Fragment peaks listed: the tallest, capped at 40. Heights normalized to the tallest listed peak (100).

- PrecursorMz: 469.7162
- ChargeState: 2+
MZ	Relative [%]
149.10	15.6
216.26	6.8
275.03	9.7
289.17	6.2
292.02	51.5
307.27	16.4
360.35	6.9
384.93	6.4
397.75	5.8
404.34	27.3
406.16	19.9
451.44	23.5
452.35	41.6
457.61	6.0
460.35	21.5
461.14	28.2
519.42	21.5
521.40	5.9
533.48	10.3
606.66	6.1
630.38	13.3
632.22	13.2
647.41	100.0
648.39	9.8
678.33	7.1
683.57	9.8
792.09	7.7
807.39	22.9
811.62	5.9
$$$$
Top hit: MC[Carbamidomethyl]QIVC[Carbamidomethyl]K, probability 99%
Elemental formula: C37H67N11O11S3
Calculated monoisotopic mass: 937.4184 Da
Precursor error: -0.6 ppm
Intensity explained: 59%
Peaks accounted for: y2 at 307.27; y3 at 406.16; y4 at 519.42; y5 at 647.41; y6 at 807.39; y6++ at 404.34; b2 at 292.02; b5 at 632.22; b6 at 792.09; y2-H2O at 289.17; y5-NH3 at 630.38; y5 iso1 at 648.39

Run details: The sample originates from Oryza sativa. Conditions of this sample: material: undifferentiated cultured cells; extract: tryptic digest. The proteins were cleaved with trypsin. Instrument = LTQ Orbitrap. MS2 resolution: low (0.5 m/z tolerance).